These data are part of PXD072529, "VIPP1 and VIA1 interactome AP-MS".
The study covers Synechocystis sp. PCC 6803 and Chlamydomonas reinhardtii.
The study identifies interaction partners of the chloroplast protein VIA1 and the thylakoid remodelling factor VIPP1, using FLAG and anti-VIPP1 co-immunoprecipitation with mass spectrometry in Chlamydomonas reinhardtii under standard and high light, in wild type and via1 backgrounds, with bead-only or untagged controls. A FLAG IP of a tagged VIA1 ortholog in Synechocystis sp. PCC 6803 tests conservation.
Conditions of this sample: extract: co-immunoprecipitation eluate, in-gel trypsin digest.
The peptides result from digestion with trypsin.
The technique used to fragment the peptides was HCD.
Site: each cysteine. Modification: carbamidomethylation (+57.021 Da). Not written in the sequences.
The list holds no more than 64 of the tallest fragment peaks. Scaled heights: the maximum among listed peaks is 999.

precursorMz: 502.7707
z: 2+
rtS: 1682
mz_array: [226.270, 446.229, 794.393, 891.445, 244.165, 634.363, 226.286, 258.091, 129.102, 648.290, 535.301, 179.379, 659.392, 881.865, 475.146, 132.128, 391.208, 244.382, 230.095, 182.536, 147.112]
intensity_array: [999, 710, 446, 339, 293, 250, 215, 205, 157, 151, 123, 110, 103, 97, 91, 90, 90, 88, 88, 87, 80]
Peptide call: IPCVGPHPK
Match probability: 0.99
PTMs: only the fixed ones
Formula: C45H73N13O11S
Monoisotopic mass: 1003.5273 Da
Bonds covered: 6 of 8
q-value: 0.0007
Protein: phosphoenolpyruvate carboxykinase (ATP) (CHLRE_02g141400v5, A8J0N7)
Peaks accounted for: y1-H2O (129.102), y1 (147.112), int(PC-CO) (230.095), y2 (244.165), int(PC) (258.091), int(VGPH) (391.208), y8^2+ (446.229), y5 (535.301), y6 (634.363), int(PCVGPH) (648.290), y7 (794.393), y8 (891.445)